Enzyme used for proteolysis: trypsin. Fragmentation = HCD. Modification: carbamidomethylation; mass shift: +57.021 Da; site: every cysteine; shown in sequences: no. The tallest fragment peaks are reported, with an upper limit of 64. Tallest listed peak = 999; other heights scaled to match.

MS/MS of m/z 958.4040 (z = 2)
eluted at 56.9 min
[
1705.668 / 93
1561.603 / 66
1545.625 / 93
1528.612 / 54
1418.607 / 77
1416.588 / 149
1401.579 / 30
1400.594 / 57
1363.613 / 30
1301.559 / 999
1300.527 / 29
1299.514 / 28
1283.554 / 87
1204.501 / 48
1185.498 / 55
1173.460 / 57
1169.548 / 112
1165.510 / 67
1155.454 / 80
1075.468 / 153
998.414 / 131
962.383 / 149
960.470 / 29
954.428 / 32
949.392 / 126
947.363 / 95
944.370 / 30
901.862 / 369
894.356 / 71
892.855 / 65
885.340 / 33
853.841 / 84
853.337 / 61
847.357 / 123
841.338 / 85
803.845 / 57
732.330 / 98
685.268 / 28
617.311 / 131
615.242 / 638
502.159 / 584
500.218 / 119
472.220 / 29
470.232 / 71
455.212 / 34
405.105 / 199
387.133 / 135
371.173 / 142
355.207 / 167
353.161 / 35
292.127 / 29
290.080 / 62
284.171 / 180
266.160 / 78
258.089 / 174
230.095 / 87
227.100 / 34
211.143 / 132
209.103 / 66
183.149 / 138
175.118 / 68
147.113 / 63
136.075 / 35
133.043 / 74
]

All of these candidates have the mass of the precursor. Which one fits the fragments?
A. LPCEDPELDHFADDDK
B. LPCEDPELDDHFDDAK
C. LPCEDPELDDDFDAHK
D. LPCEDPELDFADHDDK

C; LPCEDPELDDDFDAHK. Totals of matched b and y ions: 18 for A, 19 for B, 25 for C and 18 for D.

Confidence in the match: near certain, 99%
Labelled peaks:
1301.559 y11
615.242 b5
502.159 internal PCED
901.862 y15 2+
405.105 internal CED
284.171 y2
258.089 internal PC
355.207 y3
1075.468 y9
1416.588 y12
962.383 y8
371.173 b3
183.149 a2
387.133 internal PCE
211.143 b2
617.311 y5
949.392 p-H2O 2+
847.357 y7
500.218 b4
732.330 y6
1545.625 y13
1705.668 y14
1283.554 y11-H2O
230.095 internal PC-CO
841.338 b7
853.841 y14 2+ isotope
266.160 y2-H2O
133.043 immonium C(cam)
470.232 y4
209.103 internal AH
1561.603 b13
892.855 y15-H2O 2+
147.113 y1
290.080 internal CE
853.337 y14 2+
1528.612 y13-NH3
1204.501 y10
353.161 b3-H2O
227.100 internal PE
455.212 internal DPEL
885.340 b15 2+
954.428 b8
944.370 y8-H2O
472.220 a4
1300.527 b11 isotope
1299.514 b11
685.268 internal PELDDD